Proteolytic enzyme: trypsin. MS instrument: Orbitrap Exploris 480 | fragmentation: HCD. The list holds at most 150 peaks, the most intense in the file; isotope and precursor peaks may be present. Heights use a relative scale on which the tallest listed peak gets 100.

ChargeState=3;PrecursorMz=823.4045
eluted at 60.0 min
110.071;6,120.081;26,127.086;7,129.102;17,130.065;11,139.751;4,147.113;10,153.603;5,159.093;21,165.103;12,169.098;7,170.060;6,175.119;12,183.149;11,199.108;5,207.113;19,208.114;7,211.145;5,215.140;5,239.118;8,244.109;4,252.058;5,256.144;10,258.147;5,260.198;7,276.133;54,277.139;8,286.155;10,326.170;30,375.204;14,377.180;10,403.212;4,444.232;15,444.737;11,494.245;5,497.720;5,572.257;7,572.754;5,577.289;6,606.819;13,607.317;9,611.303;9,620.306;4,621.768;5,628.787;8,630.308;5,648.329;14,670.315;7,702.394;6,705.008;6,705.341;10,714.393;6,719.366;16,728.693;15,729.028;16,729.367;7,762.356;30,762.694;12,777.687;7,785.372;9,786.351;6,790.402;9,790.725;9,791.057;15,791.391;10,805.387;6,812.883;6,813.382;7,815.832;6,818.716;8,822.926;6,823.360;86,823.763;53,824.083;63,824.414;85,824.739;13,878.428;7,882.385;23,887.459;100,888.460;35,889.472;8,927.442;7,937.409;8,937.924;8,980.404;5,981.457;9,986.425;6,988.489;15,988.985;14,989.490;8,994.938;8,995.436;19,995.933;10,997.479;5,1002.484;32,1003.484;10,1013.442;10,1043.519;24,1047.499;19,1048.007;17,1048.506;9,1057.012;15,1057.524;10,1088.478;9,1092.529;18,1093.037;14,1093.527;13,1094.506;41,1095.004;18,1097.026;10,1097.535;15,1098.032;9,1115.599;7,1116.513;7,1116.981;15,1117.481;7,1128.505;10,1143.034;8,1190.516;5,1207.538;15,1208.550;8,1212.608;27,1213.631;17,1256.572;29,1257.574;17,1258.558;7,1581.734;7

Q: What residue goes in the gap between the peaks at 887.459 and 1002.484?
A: A gap of 115.025 fits aspartate (D), residue mass 115.027.

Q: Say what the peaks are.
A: y9+ (887.459); b2+ (276.133); y9+ M+1 (888.460); y10+ (1002.484); internal-PLD (326.170); b11+ (1256.572); y12+ (1212.608); immonium F (120.081); y20++ (1047.499); b11+ M+1 (1257.574); y20++ M+1 (1048.007); y7+ (719.366); y21++ M+1 (1097.535); y9++ (444.232); y6+ (648.329); b3+ (375.204); y12++ (606.819); y1+ (175.119); y9++ M+1 (444.737); b10+ (1128.505); y21++ (1097.026); y10+ M+1 (1003.484); y3+ (377.180); y8+ (790.402); y20++ M+2 (1048.506); b19-NH3++ (981.457); y12++ M+1 (607.317); y21++ M+2 (1098.032); b18-NH3++ (937.924); b11++ (628.787); b14+ (1581.734); immonium H (110.071); y5+ (577.289); y6-H2O+ (630.308); b9+ (997.479)

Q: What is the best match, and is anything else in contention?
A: FQVPTAHSEMQPLDPAAASISDR (99%)